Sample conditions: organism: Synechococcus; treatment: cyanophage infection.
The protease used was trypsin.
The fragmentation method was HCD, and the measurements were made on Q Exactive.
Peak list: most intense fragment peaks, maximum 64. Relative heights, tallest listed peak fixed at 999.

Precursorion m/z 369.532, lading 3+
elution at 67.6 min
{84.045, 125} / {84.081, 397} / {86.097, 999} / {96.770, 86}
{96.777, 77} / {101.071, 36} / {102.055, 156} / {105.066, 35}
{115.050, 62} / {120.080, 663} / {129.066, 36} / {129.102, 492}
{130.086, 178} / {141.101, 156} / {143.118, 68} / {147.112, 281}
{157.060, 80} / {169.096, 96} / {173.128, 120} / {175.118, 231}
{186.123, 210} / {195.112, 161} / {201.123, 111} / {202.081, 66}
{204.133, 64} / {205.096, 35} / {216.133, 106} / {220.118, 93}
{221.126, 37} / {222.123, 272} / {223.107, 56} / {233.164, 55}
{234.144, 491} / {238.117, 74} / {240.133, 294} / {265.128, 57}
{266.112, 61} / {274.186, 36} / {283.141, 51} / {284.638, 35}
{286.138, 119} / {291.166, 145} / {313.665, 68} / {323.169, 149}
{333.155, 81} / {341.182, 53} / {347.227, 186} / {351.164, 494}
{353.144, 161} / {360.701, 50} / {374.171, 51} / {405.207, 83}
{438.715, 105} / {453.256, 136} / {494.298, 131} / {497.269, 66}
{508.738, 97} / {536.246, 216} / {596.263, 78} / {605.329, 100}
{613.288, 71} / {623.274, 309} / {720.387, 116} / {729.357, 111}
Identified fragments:
mz,ion
86.097,imm L/I
120.080,imm F
129.102,y1-H2O+
234.144,y2+
84.081,imm K-NH3
147.112,y1+
347.227,y3+
130.086,y1-NH3+
102.055,imm E
453.256,y7++
494.298,y4+
84.045,imm E-H2O
720.387,y6+
216.133,y2-H2O+
605.329,y5-H2O+
596.263,b5-NH3+
613.288,b5+
202.081,b2+
374.171,int. PEF
360.701,y6++
Ranking:
1) SNK[+57.0215]PEFISK (0.90)
Formula: C49H79N13O16 | Share of listed intensity explained: 49% | Backbone bonds with an ion: 6 of 8 | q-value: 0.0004 | Neutral mass: 1105.574 Da | Order not shown by the fragments: S1-N2, P4-E5